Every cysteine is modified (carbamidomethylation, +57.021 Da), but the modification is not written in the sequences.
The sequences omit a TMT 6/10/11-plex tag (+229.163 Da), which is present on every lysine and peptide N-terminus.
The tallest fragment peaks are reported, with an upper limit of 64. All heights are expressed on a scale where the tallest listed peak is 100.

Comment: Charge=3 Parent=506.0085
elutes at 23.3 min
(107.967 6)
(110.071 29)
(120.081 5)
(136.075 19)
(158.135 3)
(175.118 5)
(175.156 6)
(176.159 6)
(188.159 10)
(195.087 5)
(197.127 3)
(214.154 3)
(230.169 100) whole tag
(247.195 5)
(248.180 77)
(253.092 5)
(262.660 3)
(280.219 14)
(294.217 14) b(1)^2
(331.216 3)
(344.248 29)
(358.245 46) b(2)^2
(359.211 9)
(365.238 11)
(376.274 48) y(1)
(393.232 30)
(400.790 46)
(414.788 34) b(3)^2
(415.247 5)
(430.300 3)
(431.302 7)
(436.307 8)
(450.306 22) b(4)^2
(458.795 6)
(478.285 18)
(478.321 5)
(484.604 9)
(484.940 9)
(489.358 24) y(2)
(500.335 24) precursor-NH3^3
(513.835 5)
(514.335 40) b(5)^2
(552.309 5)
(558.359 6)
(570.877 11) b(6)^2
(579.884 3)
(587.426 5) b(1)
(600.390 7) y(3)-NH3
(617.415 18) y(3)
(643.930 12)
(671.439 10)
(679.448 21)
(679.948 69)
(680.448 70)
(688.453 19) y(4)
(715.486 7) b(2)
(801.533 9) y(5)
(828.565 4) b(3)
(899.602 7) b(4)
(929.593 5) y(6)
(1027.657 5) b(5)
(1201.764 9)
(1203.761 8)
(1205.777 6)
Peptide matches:
  KQLAQIK 0.99
PTMs: only the fixed ones
Calculated mass: 1515.0117 Da
Error: -5.3 ppm
Share of listed intensity explained: 42%
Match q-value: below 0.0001
Protein: Transitional endoplasmic reticulum ATPase (Vcp, Q01853)
Residues: 211-217
Order not fixed by the main ion series: none

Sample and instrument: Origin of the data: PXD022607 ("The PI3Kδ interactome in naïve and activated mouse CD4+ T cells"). Taxonomy: Mus musculus. Conditions of this sample: material: CD4+ T cell blasts; extract: streptavidin affinity purification; mixed: p110δ-AviTag vs control pull-down, unstimulated vs TCR-stimulated. Cleavage enzyme: trypsin. The peptide ions were fragmented by HCD; the mass spectrometer was Q Exactive Plus.